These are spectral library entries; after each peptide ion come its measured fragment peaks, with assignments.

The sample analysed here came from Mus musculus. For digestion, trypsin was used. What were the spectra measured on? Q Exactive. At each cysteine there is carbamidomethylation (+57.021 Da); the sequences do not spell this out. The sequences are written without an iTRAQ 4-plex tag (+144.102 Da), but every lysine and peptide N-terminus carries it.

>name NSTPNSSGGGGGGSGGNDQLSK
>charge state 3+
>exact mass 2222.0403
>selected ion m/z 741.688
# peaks
> 127.050 <6> int(SG-H2O)
> 145.061 <5> int(SG)
> 145.110 <17> tag ion
> 149.045 <4>
> 167.056 <48>
> 172.072 <14> int(GN)
> 175.119 <4>
> 184.072 <10> int(NS-H2O)
> 196.072 <4>
> 201.099 <3>
> 202.082 <6> int(NS)
> 212.103 <10> int(PN)
> 214.083 <3>
> 225.043 <6>
> 228.182 <5>
> 229.093 <5> int(GGN)
> 239.095 <22>
> 241.093 <10>
> 244.093 <3> int(DQ)
> 259.105 <3> int(SGGG)
> 259.152 <15> b1
> 281.088 <5>
> 285.010 <4>
> 291.215 <37> y1
> 298.116 <4>
> 299.062 <92>
> 304.126 <3>
> 310.116 <3>
> 316.126 <5> int(SGGN)
> 328.124 <3>
> 338.109 <3>
> 344.977 <19>
> 346.186 <5> b2
> 355.069 <4>
> 359.029 <37>
> 360.236 <4> y2-H2O
> 364.178 <10>
> 367.137 <3>
> 373.184 <4>
> 378.248 <100> y2
> 399.213 <3>
> 403.204 <10>
> 411.211 <14>
> 412.158 <4>
> 415.037 <11>
> 417.220 <4>
> 419.237 <4> a3
> 429.222 <35> b3-H2O
> 430.169 <4>
> 447.233 <52> b3
> 491.331 <50> y3
> 601.376 <5> y4-H2O
> 602.364 <23> y4-NH3
> 619.390 <20> y4
> 658.328 <22> b5
> 727.348 <6> b6-H2O
> 734.417 <19> y5
> 745.359 <12> b6
> 796.368 <4>
> 814.384 <4> b7-H2O
> 848.456 <9> y6
> 905.488 <8> y7
> 962.498 <16> y8
> 1049.534 <6> y9
END
ID confidence: firm

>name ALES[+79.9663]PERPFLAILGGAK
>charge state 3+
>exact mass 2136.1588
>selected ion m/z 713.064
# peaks
> 110.072 <5>
> 112.087 <10> imm R-NH3
> 120.081 <12> imm F
> 129.102 <6>
> 145.109 <35> tag ion
> 145.113 <12>
> 157.134 <8> int(LA-CO)
> 185.128 <6> int(LA)
> 188.151 <26> a1
> 216.146 <41> b1
> 217.134 <12> int(PF-CO)
> 228.182 <6>
> 245.128 <11> int(PF)
> 291.215 <64> y1
> 298.680 <5>
> 301.235 <8> a2
> 329.230 <20> b2
> 332.193 <6>
> 348.236 <11>
> 358.212 <9> int(PFL)
> 362.252 <21> y2
> 366.177 <8>
> 383.203 <10> int(PER)
> 419.274 <31> y3
> 429.249 <12> int(PFLA)
> 430.279 <5> a3
> 441.253 <7>
> 455.249 <17> b7-H3PO4²⁺
> 458.273 <19> b3
> 461.321 <6>
> 464.256 <5>
> 476.295 <100> y4
> 504.237 <5> b7²⁺
> 527.295 <43> b4-H3PO4
> 545.306 <4>
> 563.312 <6>
> 577.310 <7> b9-H3PO4²⁺
> 589.379 <60> y5
> 619.854 <8>
> 633.852 <15> b10-H3PO4²⁺
> 643.907 <13> y11²⁺
> 669.371 <28> b11-H3PO4²⁺
> 678.376 <9>
> 680.401 <25> parent-H3PO4³⁺
> 686.405 <10>
> 702.463 <15> y6
> 725.913 <9> b12-H3PO4²⁺
> 753.389 <5> b6-H3PO4
> 756.954 <35> y13²⁺
> 773.500 <16> y7
> 782.957 <5>
> 791.464 <13> y14-H3PO4²⁺
> 800.470 <6>
> 846.981 <5>
> 855.986 <14> y15-H3PO4²⁺
> 886.583 <5> y8
> 892.465 <6>
> 912.529 <12> y16-H3PO4²⁺
> 948.047 <28>
> 957.053 <5>
> 957.553 <7>
> 1130.706 <14> y10
> 1337.737 <6> b11-H3PO4
> 1368.800 <6>
END
ID confidence: firm

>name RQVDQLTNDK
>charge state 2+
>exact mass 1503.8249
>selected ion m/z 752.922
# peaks
> 101.071 <2> imm Q
> 101.088 <5>
> 109.029 <2>
> 110.072 <6>
> 112.051 <6>
> 112.087 <2> imm R-NH3
> 112.095 <2>
> 113.092 <2>
> 127.039 <5>
> 129.103 <3>
> 136.076 <2>
> 138.066 <2>
> 145.050 <2>
> 145.109 <18> tag ion
> 145.114 <4>
> 152.057 <2>
> 162.076 <2>
> 167.082 <2>
> 175.119 <7>
> 192.069 <3>
> 198.107 <14>
> 200.111 <8>
> 228.183 <7>
> 246.195 <2>
> 284.184 <6>
> 290.212 <2>
> 291.215 <100> y1
> 301.212 <2> b1
> 388.232 <2> y2-H2O
> 406.241 <10> y2
> 412.242 <9> b2-NH3
> 429.268 <5> b2
> 483.317 <2>
> 500.343 <3> a3
> 511.312 <7> b3-NH3
> 520.285 <10> y3
> 528.337 <5> b3
> 545.365 <2>
> 571.380 <6>
> 588.346 <2>
> 621.333 <12> y4
> 626.339 <17> b4-NH3
> 642.366 <3>
> 643.365 <61> b4
> 672.854 <2>
> 730.909 <2>
> 734.420 <2> y5
> 743.910 <6> parent-H2O²⁺
> 744.409 <18> parent-NH3²⁺
> 747.345 <2>
> 771.420 <7> b5
> 845.442 <10> y6-NH3
> 856.511 <2>
> 862.475 <9> y6
> 977.502 <3> y7
> 1142.644 <2>
> 1143.637 <2>
> 1197.601 <5> b9-NH3
> 1204.625 <3> y9
> 1214.625 <24> b9
> 1231.640 <2>
> 1232.633 <13>
> 1343.707 <10>
> 1360.731 <18>
END
ID confidence: firm